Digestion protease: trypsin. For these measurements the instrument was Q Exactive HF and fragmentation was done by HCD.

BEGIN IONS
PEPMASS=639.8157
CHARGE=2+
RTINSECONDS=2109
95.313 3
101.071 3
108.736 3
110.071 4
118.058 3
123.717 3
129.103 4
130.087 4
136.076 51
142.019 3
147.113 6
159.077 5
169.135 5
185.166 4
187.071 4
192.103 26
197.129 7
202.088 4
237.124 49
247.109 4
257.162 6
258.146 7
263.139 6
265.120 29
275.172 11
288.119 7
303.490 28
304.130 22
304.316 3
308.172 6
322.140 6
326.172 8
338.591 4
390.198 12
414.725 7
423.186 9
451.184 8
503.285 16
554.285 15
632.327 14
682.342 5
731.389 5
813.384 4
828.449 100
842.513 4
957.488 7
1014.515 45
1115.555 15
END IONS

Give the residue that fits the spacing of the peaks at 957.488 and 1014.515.
gap=57.027; residue=glycine (G); residue mass=57.021

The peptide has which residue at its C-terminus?
K, lysine.

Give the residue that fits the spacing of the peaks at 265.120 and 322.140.
The distance between the peaks is 57.020, which fits the residue mass of glycine (G), 57.021.

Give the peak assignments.
- 101.07: immonium Q
- 129.10: y1-H2O
- 130.09: y1-NH3
- 136.08: immonium Y
- 147.11: y1
- 159.08: int. TG
- 169.14: int. PV-CO
- 187.07: int. GE
- 197.13: int. PV
- 237.12: a2
- 247.11: b2-H2O
- 257.16: y2-H2O
- 258.15: y2-NH3
- 265.12: b2
- 275.17: y2
- 288.12: int. TGE
- 304.13: b3-H2O
- 322.14: b3
- 326.17: int. EPV
- 390.20: y3
- 414.73: y7²⁺
- 423.19: a4
- 451.18: b4
- 503.29: y4
- 554.29: int. PVELD
- 632.33: y5
- 682.34: int. PVELDQ
- 731.39: y6
- 828.45: y7
- 957.49: y8
- 1014.52: y9
- 1115.56: y10

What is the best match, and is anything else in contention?
YTGEPVELDQK (prob. 99%)

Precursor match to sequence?
Error +2.3 ppm vs. calculated m/z 639.8142.

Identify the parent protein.
GH01248p (CG5275, Q9VCY2), residues 169 to 179.